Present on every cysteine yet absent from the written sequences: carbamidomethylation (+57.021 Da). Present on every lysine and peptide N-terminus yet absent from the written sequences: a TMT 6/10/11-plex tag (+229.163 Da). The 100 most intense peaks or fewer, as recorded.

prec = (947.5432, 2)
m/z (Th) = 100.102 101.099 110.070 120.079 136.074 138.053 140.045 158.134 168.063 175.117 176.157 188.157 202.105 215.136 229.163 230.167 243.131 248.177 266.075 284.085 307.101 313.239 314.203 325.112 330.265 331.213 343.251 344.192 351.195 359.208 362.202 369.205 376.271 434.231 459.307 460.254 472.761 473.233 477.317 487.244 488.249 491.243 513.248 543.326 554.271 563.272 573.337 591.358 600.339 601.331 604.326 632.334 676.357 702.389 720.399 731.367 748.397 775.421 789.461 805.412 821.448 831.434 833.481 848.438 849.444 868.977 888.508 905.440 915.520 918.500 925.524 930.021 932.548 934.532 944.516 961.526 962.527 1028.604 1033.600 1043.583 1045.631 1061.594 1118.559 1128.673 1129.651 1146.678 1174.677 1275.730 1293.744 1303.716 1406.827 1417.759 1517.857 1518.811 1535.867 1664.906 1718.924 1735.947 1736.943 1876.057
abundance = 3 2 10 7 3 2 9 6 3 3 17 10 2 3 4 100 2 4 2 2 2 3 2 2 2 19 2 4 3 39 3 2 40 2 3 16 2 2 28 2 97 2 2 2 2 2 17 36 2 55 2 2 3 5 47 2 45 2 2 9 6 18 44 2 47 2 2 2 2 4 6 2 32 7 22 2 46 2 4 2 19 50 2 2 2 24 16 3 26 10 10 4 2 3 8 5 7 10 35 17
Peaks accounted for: none made
Plausible peptides: no reliable match
Precursor neutral mass: 1893.072 Da

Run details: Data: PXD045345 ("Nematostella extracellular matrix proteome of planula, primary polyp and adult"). The sample was sourced from Nematostella vectensis. Sample details: material: decellularized mesoglea (extracellular matrix). Peptides were produced with trypsin as the protease. Instrument for these spectra: Q Exactive.